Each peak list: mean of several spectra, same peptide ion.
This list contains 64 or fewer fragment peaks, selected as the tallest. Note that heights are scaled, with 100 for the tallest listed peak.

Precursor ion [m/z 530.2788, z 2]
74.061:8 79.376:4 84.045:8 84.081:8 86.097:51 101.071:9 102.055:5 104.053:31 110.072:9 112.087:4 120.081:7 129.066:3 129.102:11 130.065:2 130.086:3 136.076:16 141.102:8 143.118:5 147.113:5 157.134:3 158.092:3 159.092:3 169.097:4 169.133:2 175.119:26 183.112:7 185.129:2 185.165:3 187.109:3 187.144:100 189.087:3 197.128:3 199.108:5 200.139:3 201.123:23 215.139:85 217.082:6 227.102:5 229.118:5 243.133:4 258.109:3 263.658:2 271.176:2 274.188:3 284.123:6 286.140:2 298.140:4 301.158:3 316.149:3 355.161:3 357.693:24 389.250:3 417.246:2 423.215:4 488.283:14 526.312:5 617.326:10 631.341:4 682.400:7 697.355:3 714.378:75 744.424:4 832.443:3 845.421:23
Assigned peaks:
  187.14 a2
  215.14 b2
  714.38 y6
  86.10 imm L/I
  104.05 imm M
  175.12 y1
  357.69 y6++
  845.42 y7
  488.28 y4
  617.33 y5
  84.05 imm E-H2O
  74.06 a1
  102.06 imm E
  227.10 int PE
  199.11 int PE-CO
  298.14 int PEA
  243.13 int LE
  423.22 y7++
  112.09 imm R-NH3
  197.13 b2-H2O
  157.13 int AL-CO
  158.09 y1-NH3
  697.36 y6-NH3
  185.13 int AL
  417.25 y3
Proposed sequence: TLMPEALER (confidence 0.99)
Elemental formula: C45H78N12O15S
Calculated mass: 1058.5430 Da
Share of listed intensity explained: 71%
Cleavages seen: 6 of 8
Residues whose order the peaks leave open: T1-L2, L7-E8

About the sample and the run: The origin of the sample is Escherichia coli. Fragmentation was done with HCD.